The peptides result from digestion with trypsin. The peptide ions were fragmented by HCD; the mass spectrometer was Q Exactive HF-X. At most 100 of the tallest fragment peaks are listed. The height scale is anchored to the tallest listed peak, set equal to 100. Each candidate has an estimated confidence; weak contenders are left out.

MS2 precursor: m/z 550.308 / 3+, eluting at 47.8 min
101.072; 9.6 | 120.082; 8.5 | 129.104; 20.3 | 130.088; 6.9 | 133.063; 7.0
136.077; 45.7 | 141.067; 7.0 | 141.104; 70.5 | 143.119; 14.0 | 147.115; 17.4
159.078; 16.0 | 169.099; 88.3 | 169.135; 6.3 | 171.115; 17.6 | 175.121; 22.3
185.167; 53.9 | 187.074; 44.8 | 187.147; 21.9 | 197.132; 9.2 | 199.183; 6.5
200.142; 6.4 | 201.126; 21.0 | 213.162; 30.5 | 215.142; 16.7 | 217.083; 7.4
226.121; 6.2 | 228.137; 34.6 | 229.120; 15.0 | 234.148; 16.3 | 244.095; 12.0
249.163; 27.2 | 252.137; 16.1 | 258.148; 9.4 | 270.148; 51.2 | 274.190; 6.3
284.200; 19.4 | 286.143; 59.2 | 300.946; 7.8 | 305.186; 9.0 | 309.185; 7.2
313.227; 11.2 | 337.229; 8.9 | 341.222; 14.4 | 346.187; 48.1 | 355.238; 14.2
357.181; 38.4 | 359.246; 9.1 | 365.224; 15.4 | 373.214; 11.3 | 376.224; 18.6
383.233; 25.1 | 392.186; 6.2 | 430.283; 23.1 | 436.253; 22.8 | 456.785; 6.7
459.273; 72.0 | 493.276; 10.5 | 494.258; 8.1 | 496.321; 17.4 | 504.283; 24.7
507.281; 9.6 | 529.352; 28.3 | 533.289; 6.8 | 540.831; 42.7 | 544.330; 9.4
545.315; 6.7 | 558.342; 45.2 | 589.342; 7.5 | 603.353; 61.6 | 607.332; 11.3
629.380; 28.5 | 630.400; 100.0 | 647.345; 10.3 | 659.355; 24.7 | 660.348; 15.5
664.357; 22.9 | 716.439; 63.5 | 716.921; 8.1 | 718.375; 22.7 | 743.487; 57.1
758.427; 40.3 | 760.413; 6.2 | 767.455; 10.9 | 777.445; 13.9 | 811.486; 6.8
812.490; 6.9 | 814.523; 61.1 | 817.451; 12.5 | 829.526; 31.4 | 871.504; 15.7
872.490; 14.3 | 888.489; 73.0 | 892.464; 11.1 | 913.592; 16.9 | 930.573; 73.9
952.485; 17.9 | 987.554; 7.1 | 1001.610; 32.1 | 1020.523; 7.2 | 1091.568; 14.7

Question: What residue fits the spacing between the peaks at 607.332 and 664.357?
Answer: A gap of 57.025 fits glycine (G), residue mass 57.021.

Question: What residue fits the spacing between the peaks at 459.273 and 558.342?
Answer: Peak-to-peak difference 99.069; matches valine (V), residue mass 99.068.

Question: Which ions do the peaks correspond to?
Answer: 175.121: y1 | 346.187: y3 | 459.273: y4 | 558.342: y5 | 629.380: y6 | 493.276: y9++ | 200.142: b2 | 607.332: b5 | 664.357: b6 | 777.445: b7 | 892.464: b8 | 1020.523: b9 | 1091.568: b10 | 760.413: b7-NH3 | 101.072: immonium Q | 136.077: immonium Y

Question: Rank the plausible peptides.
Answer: KAMYLGIDQAVIGNR (confidence 0.99)
Probable second peptide in the scan: IVAVDLSEVR, charge 2, m/z 550.83; its peaks: 213.162: b2 | 274.190: y2 | 284.200: b3 | 603.353: y5 | 817.451: y7 | 888.489: y8 | 987.554: y9